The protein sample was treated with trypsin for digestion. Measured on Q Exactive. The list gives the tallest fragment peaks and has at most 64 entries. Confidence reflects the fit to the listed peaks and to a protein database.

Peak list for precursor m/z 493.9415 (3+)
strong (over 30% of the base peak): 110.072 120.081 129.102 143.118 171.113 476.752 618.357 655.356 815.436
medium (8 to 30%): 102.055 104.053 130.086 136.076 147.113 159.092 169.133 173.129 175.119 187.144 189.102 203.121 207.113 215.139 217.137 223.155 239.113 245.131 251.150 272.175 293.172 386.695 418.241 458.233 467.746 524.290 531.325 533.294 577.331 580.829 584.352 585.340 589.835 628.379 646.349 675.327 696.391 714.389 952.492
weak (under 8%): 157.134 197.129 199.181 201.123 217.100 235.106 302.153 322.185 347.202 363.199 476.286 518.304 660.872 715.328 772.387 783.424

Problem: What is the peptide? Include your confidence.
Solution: AVMLLHTHTITSR
ID confidence: 0.99

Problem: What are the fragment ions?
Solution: 104.053: M immonium, 110.072: H immonium, 143.118: a2, 171.113: b2, 175.119: y1, 187.144: internal TI-CO, 197.129: internal TI-H2O, 215.139: internal TI, 217.137: internal ML-CO, 223.155: internal LH-CO, 239.113: internal HT, 245.131: internal ML, 251.150: internal LH, 302.153: b3, 363.199: y3, 467.746: y8-H2O^2, 476.286: y4, 476.752: y8^2, 524.290: y9-H2O^2, 533.294: y9^2, 577.331: y5, 580.829: y10-H2O^2, 589.835: y10^2, 646.349: y11-H2O^2, 655.356: y11^2, 714.389: y6, 815.436: y7, 952.492: y8